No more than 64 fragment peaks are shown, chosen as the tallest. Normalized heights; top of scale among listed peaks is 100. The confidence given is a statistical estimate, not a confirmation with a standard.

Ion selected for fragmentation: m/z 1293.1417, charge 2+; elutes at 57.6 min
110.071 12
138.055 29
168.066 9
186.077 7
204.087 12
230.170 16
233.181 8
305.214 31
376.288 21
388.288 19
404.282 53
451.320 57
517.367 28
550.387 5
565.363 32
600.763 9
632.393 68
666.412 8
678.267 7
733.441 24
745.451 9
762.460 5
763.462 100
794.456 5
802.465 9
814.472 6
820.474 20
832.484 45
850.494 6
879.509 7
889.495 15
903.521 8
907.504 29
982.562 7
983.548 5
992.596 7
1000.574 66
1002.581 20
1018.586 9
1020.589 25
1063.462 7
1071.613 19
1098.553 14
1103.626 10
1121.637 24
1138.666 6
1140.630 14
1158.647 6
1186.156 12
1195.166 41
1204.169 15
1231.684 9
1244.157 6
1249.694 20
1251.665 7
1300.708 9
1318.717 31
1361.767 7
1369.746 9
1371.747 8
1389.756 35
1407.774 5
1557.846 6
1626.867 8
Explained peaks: 451.320 = y1; 565.363 = y2; 666.412 = y3; 763.462 = y4; 1098.553 = y7; 404.282 = b1; 517.367 = b2; 632.393 = b3; 733.441 = b4; 820.474 = b5; 907.504 = b6; 1020.589 = b7; 1121.637 = b8; 1249.694 = b9; 745.451 = y4-H2O; 832.484 = y5-H3PO4; 903.521 = y6-H3PO4; 1000.574 = y7-H3PO4; 1071.613 = y8-H3PO4; 802.465 = b5-H2O; 889.495 = b6-H2O; 1002.581 = b7-H2O; 1103.626 = b8-H2O; 1231.684 = b9-H2O; 1318.717 = b10-H3PO4; 1389.756 = b11-H3PO4; 1557.846 = b13-H3PO4; 376.288 = a1; 879.509 = a6; 992.596 = a7; 1244.157 = precursor-H3PO4^2+; 305.214 = intact tag
Ranking:
* [+304.2071]-VLDTSSLTQS[+79.9663]APAS[+79.9663]PTNK[+304.2071]: 95%
PTMs: a TMTpro tag on the N-terminus, phosphorylation on S10, phosphorylation on S14 and a TMTpro tag on K18 | Chemical formula: C92[13C]14H181N23[15N]4O42P2 | Error: +0.2 ppm | Explained intensity: 72% | Bond coverage: 14 of 17 | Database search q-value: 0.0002 | Organism: Homo sapiens | Neutral mass: 2584.269 Da | Stretches of unproven order: S10-A11, P12-S14

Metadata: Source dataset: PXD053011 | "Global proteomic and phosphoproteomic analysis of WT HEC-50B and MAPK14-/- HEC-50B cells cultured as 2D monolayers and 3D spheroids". Sample from Homo sapiens. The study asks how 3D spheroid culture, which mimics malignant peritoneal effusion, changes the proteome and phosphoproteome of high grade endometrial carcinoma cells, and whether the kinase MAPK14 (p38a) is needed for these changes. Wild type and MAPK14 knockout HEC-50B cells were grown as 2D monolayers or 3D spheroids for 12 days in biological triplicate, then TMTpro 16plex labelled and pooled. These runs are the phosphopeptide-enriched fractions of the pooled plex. Conditions of this sample: strain: HEC-50B; material: cells; time: 12 days culture; extract: phosphopeptides (Fe-NTA enrichment); mixed conditions: wild type and MAPK14 knockout, 2D monolayer and 3D spheroid; fraction: 1. Cleaved with trypsin. Fragmentation by HCD; spectra measured on Orbitrap Exploris 480.